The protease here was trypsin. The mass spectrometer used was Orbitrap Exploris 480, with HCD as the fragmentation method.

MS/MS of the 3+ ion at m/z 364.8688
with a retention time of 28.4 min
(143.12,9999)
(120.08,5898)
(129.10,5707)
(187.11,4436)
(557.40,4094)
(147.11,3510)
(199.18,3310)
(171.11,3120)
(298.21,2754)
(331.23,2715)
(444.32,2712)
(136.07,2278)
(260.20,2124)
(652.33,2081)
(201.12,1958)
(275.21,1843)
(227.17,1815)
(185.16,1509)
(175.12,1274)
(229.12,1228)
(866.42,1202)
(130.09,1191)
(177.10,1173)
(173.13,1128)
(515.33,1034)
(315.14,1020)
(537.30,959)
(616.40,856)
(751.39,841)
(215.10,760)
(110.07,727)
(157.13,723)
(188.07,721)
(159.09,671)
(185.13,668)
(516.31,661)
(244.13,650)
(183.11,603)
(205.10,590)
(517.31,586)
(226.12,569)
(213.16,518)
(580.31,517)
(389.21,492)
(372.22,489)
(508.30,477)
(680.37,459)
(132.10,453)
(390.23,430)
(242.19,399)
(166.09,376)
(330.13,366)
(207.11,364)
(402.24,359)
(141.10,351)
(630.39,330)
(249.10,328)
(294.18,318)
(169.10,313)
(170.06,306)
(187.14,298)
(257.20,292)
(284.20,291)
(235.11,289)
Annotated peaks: 120.08 = Imm-F | 129.10 = y1-H2O | 130.09 = y1-NH3 | 147.11 = y1 | 187.11 = y3-NH3++ | 199.18 = a2 | 227.17 = b2 | 257.20 = y2-H2O | 275.21 = y2 | 330.13 = internal-DVD | 390.23 = y3 | 537.30 = y4 | 652.33 = y5 | 751.39 = y6 | 866.42 = y7
Rank 1: LLDVDFDKK
Posterior probability: 99%
Calculated monoisotopic mass: 1091.5863 Da
Cleavages seen: 7 of 8
Observed mass: 1091.585 Da
Stretches of unproven order: none